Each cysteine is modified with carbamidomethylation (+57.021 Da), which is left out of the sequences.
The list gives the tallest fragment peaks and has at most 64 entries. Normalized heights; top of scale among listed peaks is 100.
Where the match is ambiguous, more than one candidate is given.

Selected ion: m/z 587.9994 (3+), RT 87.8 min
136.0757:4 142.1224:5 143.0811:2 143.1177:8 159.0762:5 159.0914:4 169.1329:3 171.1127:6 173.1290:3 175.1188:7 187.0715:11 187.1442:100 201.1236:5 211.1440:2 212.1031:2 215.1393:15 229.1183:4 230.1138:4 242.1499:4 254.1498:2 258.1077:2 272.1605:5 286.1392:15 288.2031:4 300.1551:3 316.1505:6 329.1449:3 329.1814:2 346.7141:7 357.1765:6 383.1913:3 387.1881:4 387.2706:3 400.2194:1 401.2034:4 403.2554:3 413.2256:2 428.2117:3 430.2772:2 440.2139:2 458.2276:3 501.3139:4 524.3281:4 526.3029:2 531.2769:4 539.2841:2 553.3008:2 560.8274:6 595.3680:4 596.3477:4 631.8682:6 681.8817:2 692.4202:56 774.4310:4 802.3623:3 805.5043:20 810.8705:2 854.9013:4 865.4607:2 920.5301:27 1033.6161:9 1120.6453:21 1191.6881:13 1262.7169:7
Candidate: TIGEVAASLDLPAHVLR (prob. 0.99)
Mods: none
Formula: C78H132N22O24
Monoisotopic mass: 1760.9785 Da
Matched intensity: 88%
Cleavages seen: 15 of 16
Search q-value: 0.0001
Peak labels: {"187.1442": "a2", "692.4202": "y6", "920.5301": "y8", "1120.6453": "y10", "805.5043": "y7", "215.1393": "b2", "286.1392": "int. GEV", "1191.6881": "y11", "187.0715": "int. GE", "1033.6161": "y9", "143.1177": "int. IG-28", "1262.7169": "y12", "175.1188": "y1", "346.7141": "y6^2", "171.1127": "int. IG", "357.1765": "int. GEVA", "316.1505": "int. SLD", "631.8682": "y12^2", "560.8274": "y10^2", "159.0762": "int. AS", "272.1605": "b3", "201.1236": "int. SL", "774.4310": "y15^2", "288.2031": "y2", "229.1183": "int. EV", "524.3281": "y4", "230.1138": "int. AAS", "242.1499": "int. VAA", "387.1881": "int. ASLD", "595.3680": "y5", "596.3477": "y11^2", "401.2034": "b4", "403.2554": "y7^2", "173.1290": "int. SL-28", "300.1551": "int. IGE", "383.1913": "b4-18", "387.2706": "y3", "212.1031": "int. AAS-18", "143.0811": "int. AA", "211.1440": "int. LP", "553.3008": "b6-18", "254.1498": "b3-18", "329.1814": "int. VAAS"}

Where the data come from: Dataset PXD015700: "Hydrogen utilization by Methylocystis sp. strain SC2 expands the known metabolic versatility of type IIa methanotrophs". Source organism: Methylocystis hydrogenophila. Experimental condition: strain: SC2; material: cells. The proteins were cleaved with trypsin. The data come from Q Exactive.